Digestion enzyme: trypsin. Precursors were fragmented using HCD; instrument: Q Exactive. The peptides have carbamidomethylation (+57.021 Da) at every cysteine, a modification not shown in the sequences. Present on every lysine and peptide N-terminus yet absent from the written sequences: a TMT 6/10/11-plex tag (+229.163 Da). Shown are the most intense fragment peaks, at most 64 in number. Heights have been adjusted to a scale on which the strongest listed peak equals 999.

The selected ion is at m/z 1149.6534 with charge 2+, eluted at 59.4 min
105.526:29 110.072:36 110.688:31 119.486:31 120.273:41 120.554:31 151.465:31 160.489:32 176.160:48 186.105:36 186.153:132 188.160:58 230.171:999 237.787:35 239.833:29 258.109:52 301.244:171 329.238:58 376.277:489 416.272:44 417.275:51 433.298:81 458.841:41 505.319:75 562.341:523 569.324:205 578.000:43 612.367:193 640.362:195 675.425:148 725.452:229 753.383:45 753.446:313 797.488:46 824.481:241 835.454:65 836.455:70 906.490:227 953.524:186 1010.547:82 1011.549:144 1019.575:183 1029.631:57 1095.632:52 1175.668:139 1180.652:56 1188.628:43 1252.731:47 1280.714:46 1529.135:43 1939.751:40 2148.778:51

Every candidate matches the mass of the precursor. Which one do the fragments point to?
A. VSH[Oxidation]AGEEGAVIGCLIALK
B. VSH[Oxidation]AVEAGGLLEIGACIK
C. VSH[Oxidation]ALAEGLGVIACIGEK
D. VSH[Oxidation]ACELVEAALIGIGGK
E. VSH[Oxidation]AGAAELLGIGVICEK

Candidate C: VSH[Oxidation]ALAEGLGVIACIGEK. In terms of matched b and y ions, the counts are 5 for A, 6 for B, 17 for C, 6 for D and 6 for E.

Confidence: 0.90
Peak annotations: 230.17 is cleaved tag, 562.34 is y3, 376.28 is y1, 753.45 is b5, 824.48 is b6, 725.45 is a5, 906.49 is y6, 569.32 is b3, 640.36 is b4, 612.37 is a4, 953.52 is b7, 1019.58 is y7, 301.24 is a1, 675.43 is y4, 1175.67 is y9, 1010.55 is b8, 505.32 is y2, 836.46 is y5 M+1, 835.45 is y5, 329.24 is b1, 1180.65 is b10, 258.11 is AEG internal, 416.27 is b2, 110.07 is imm(H)